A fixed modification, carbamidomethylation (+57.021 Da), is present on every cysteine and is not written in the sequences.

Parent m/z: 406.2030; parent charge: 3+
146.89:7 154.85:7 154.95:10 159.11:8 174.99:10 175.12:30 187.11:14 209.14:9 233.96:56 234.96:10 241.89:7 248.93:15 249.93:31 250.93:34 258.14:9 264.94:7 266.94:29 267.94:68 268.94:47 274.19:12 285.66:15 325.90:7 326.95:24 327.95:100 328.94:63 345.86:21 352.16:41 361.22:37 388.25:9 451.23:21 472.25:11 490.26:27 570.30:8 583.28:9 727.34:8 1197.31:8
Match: DVHVFEESVR [0.99]
Mods: none | Molecular formula: C53H81N15O18 | Theoretical neutral mass: 1215.5884 Da | Explained intensity: 24% | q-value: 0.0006
Peak assignments:
146.89 7 ?
154.85 7 ?
154.95 10 ?
159.11 8 ?
174.99 10 ?
175.12 30 y1
187.11 14 a2
209.14 9 ?
233.96 56 ?
234.96 10 ?
241.89 7 ?
248.93 15 ?
249.93 31 ?
250.93 34 ?
258.14 9 ?
264.94 7 ?
266.94 29 ?
267.94 68 ?
268.94 47 ?
274.19 12 y2
285.66 15 ?
325.90 7 ?
326.95 24 ?
327.95 100 ?
328.94 63 ?
345.86 21 ?
352.16 41 b3
361.22 37 y3
388.25 9 ?
451.23 21 b4
472.25 11 y4-H2O
490.26 27 y4
570.30 8 ?
583.28 9 ?
727.34 8 b6
1197.31 8 ?

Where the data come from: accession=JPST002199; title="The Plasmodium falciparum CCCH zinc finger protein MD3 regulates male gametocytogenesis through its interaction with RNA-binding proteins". Sample conditions: organism: Plasmodium falciparum. Digestion was done with trypsin. Fragmentation method: HCD.